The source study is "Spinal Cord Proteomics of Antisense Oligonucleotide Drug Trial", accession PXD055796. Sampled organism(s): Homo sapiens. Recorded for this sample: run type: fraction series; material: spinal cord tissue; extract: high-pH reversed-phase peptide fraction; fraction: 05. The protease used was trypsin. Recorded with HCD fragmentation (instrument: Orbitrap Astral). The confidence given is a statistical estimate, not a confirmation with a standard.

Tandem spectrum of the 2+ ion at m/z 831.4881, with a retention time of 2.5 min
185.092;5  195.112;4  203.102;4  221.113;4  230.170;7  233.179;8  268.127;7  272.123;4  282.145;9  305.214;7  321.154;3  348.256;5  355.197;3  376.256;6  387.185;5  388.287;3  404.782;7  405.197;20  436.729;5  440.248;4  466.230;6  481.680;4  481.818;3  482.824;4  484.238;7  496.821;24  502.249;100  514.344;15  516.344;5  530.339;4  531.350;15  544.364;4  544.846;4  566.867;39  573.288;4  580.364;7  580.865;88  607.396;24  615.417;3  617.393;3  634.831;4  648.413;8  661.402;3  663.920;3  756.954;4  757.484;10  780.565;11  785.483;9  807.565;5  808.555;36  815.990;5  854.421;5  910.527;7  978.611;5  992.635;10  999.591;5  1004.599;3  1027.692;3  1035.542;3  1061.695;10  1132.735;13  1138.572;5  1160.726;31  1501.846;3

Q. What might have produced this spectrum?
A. (tmtpro)-AK(tmtpro)PSPAPPSTT, high, 99%

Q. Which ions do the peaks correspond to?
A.
int PS	185.092
int PP	195.112
y(2)-H2O	203.102
y(2)	221.113
int PSP	282.145
cleaved tag	305.214
a(1)	348.256
b(1)	376.256
y(4)-H2O	387.185
y(4)	405.197
y(5)-H2O	484.238
y(5)	502.249
y(6)	573.288
b(6)²⁺	580.865
int K(tmtpro)PS	617.393
a(2)	780.565
b(2)	808.555
y(9)	854.421
b(4)	992.635
a(6)	1132.735
b(6)	1160.726

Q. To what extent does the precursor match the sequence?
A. The theoretical value, m/z 831.4895, yields a relative error of -1.7 ppm.

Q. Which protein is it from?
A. Peroxisomal biogenesis factor 19 (PEX19, P40855), residues 32 to 42.

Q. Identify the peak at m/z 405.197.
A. Identity of m/z 405.197: y(4) - the last 4 residues (PSTT), charge 1+.